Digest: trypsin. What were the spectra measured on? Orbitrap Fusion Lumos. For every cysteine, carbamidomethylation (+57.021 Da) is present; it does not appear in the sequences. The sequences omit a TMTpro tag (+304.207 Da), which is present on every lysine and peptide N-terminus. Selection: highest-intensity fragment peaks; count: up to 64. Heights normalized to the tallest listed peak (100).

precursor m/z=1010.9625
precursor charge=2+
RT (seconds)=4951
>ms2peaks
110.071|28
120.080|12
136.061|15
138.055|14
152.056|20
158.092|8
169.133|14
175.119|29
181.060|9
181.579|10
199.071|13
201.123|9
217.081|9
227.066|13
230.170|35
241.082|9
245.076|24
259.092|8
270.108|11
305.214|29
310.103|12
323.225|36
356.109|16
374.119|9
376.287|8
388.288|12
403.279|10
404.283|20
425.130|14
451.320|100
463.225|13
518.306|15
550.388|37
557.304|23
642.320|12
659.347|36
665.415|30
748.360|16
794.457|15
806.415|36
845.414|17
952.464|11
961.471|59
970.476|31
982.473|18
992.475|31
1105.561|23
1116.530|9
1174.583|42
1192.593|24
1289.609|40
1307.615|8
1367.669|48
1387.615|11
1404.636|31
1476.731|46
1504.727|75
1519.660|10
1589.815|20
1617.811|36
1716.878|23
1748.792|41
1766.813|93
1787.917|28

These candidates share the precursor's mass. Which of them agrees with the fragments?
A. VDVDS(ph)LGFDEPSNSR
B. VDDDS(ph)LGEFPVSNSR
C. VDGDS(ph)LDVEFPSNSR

Answer: B

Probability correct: 0.99
Fragment assignments: imm. F = 120.080 | y1-NH3 = 158.092 | y1 = 175.119 | intact tag = 305.214 | a1 = 376.287 | b1 = 404.283 | y4 = 463.225 | y6-NH3 = 642.320 | y6 = 659.347 | y7 = 806.415 | y9 = 992.475 | y10 = 1105.561 | y11-H3PO4 = 1174.583 | y12-H3PO4 = 1289.609 | y13-H3PO4 = 1404.636 | y14-H3PO4 = 1519.660